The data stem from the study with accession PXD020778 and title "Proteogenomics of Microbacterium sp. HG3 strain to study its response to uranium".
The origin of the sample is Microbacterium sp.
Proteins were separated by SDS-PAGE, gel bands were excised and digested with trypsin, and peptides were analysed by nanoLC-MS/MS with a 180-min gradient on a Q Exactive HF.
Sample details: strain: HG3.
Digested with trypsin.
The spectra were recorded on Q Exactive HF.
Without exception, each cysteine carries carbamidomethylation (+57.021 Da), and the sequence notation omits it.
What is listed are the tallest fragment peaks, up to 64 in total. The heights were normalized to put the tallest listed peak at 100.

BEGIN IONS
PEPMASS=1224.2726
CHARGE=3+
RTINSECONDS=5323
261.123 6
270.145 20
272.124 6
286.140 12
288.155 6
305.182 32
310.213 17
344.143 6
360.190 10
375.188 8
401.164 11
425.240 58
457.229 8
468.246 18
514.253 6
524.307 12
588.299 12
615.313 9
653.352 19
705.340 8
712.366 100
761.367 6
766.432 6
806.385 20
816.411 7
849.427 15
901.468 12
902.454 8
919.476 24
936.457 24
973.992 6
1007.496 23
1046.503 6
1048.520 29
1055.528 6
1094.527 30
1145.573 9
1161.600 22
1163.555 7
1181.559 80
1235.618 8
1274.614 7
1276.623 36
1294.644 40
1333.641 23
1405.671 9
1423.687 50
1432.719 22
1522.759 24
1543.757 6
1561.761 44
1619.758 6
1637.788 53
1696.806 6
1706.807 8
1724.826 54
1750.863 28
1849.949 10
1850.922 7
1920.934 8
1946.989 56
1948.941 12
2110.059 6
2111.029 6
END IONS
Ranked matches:
- STVSSDKTIELDGVEYPVIDVEISSASHPFYTGK [high]
Elemental formula: C163H252N38O58 | Precursor error: +0.6 ppm | Cleavages seen: 27 of 33 | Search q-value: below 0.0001 | Source protein: Large ribosomal subunit protein bL31B (rpmE2, A0A147F5Q9) | Order not fixed by the main ion series: S1-V3, S5-K7, T32-K34
Fragment assignments:
261.123,internal-YP
270.145,b3-H2O
272.124,internal-DGV
286.140,internal-LDG
288.155,b3
305.182,y3
310.213,internal-PVI
344.143,internal-DVE
360.190,internal-YPV
375.188,b4
401.164,internal-DGVE
425.240,internal-PVID
457.229,internal-IDVE
468.246,y4
524.307,internal-PVIDV
615.313,y5
653.352,internal-PVIDVE
705.340,b7
712.366,y6
806.385,b8
849.427,y7
901.468,b9-H2O
902.454,b9-NH3
919.476,b9
936.457,y8
973.992,y18++
1007.496,y9
1048.520,b10
1055.528,y19++
1094.527,y10
1161.600,b11
1163.555,y11-H2O
1181.559,y11
1276.623,b12
1294.644,y12
1333.641,b13
1405.671,y13-H2O
1423.687,y13
1432.719,b14
1522.759,y14
1543.757,b15-H2O
1561.761,b15
1619.758,y15-H2O
1637.788,y15
1706.807,b16-H2O
1724.826,b16
1750.863,y16
1849.949,y17
1920.934,b18
1946.989,y18
2110.059,y19